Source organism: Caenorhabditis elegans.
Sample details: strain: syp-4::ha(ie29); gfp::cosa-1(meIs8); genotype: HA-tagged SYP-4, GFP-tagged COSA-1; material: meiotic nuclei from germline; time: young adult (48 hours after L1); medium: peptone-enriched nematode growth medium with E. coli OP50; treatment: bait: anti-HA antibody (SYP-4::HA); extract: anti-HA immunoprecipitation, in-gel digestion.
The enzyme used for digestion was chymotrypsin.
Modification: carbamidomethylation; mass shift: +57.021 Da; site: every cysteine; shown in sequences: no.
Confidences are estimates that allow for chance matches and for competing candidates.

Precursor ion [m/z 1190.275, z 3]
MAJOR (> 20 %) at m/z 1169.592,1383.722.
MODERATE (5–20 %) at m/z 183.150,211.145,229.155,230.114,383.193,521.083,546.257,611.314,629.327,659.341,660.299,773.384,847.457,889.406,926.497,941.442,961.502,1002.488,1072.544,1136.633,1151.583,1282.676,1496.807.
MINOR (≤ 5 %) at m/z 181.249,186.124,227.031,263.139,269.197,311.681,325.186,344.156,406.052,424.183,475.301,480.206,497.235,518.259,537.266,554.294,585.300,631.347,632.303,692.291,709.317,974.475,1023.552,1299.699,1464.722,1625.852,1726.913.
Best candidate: LGASDGKPSLPIYVDNGSATEITLPTGSVRDNNPL (prob. 90%)
Molecular formula: C154H250N42O55 | Calculated monoisotopic mass: 3567.8057 Da | Intensity explained: 56% | Bonds covered: 13 of 34 | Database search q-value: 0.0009 | Protein match: Ribosomal L1 domain-containing protein (CELE_F53F4.11, Q20720) | Organism: Caenorhabditis elegans
Assignments: 229.155 [y2], 1072.544 [y10], 1169.592 [y11], 585.300 [y11++], 1282.676 [y12], 1383.722 [y13], 1496.807 [y14], 1625.852 [y15], 1726.913 [y16], 629.327 [b7], 926.497 [b10], 1023.552 [b11], 1136.633 [b12], 1299.699 [b13], 211.145 [y2-H2O], 325.186 [y3-H2O], 1151.583 [y11-H2O], 611.314 [b7-H2O], 186.124 [GK internal], 263.139 [YV internal]